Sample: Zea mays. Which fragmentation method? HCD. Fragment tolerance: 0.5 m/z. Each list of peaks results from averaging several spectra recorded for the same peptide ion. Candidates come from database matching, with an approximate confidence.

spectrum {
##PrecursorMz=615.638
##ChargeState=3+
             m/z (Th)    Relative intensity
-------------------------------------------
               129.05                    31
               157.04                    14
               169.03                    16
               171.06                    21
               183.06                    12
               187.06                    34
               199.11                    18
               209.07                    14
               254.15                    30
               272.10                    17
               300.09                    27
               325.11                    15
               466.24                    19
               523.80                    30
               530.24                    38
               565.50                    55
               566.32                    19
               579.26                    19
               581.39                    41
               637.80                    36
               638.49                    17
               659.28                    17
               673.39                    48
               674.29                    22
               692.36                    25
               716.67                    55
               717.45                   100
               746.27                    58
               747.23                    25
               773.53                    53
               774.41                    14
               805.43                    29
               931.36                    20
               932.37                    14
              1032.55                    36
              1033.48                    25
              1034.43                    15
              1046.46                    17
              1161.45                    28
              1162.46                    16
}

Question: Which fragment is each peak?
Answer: 209.07: y4²⁺, 530.24: y6 +GG, 659.28: y7 +E, 746.27: y8 +S, 931.36: y10 +GK, 466.24: y10²⁺, 1046.46: y11 +D, 523.80: y11²⁺, 1161.45: y12 +D, 581.39: y12²⁺, 637.80: y13²⁺ +I, 673.39: y14²⁺ +A, 716.67: y15²⁺ +S, 773.53: y16²⁺ +L, 187.06: b2 +EG, 300.09: b3 +I, 157.04: y1-H2O, 169.03: b2-H2O, 272.10: a3, 747.23: y8 13C, 932.37: y10 13C, 1162.46: y12 13C

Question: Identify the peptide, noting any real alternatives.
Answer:
#1 EGILSAIDDGKSEGGPSGR	99%

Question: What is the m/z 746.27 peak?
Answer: The peak at m/z 746.27 is the ion y8, which here means the last 8 residues (SEGGPSGR), charge 1+.

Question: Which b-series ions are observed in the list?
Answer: b2 and b3.

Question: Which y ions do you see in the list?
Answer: y4, y6, y7, y8, y10, y11, y12, y13, y14, y15 and y16.